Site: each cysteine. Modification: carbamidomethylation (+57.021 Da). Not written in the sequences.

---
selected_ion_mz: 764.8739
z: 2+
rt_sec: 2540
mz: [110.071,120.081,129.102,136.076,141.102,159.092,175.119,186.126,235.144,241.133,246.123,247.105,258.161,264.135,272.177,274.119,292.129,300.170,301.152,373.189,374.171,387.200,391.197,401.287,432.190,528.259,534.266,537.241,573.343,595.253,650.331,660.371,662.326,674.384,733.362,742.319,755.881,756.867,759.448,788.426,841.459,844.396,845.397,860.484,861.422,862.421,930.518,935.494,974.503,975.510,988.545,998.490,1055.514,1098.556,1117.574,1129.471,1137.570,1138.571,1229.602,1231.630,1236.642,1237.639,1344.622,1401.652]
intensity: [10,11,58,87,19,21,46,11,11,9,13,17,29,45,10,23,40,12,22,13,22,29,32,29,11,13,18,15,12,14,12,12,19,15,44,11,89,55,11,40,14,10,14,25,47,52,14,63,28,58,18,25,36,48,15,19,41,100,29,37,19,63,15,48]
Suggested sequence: QYVYLQAQFPDR selected as M+1 (high, 85%); none of these (very low, 15%)
Modified residues: none
Elemental formula: C71H102N18O20
Calculated monoisotopic mass: 1526.7518 Da
Explained intensity: 47%
Precursor neutral mass: 1527.733 Da (M+1 peak)
Peak labels: immonium F at 120.081; immonium Y at 136.076; y1 at 175.119; a2 at 264.135; b2-H2O at 274.119; b2 at 292.129; b3-H2O at 373.189; b3-NH3 at 374.171; y3 at 387.200; b3 at 391.197; y4 at 534.266; y5 at 662.326; y6 at 733.362; y7-NH3 at 844.396; y7-NH3 isotope at 845.397; y7 at 861.422; y7 isotope at 862.421; y8 at 974.503; y8 isotope at 975.510; y9 at 1137.570; y9 isotope at 1138.571; y10 at 1236.642; y10 isotope at 1237.639

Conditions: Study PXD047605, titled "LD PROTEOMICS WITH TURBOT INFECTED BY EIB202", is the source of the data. Material from Scophthalmus maximus was analysed. Sample details: material: liver lipid droplets; time: 48 hours post-injection; treatment: PBS injection (control). Digestion of the proteins employed trypsin. Acquisition: HCD on Q Exactive HF.